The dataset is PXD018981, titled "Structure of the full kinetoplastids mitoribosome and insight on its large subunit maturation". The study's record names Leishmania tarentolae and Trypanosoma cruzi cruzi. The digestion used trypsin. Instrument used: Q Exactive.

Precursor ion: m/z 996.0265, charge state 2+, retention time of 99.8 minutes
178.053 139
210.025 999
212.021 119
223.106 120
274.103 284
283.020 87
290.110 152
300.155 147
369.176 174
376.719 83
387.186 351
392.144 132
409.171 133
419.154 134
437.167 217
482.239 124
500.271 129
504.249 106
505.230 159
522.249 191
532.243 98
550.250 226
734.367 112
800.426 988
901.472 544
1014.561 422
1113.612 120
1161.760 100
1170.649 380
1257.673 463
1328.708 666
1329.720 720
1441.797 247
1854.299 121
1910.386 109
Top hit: YSGELIASGVITPQQQTAK
Probability correct: 0.99
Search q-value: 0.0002 | Neutral mass: 1990.038 Da | Order not fixed by the main ion series: Y1-E4, P13-K19
Fragment matches: [(800.43, "y7"), (1329.72, "y13 M+1"), (1328.71, "y13"), (901.47, "y8"), (1257.67, "y12"), (1014.56, "y9"), (1170.65, "y11"), (387.19, "int SGEL"), (274.10, "int SGE"), (1441.80, "y14"), (550.25, "b5"), (437.17, "b4"), (290.11, "b3-H2O"), (300.16, "int GEL"), (419.15, "b4-H2O"), (409.17, "a4"), (482.24, "int PQQQ"), (1113.61, "y10"), (223.11, "a2"), (734.37, "b7"), (532.24, "b5-H2O")]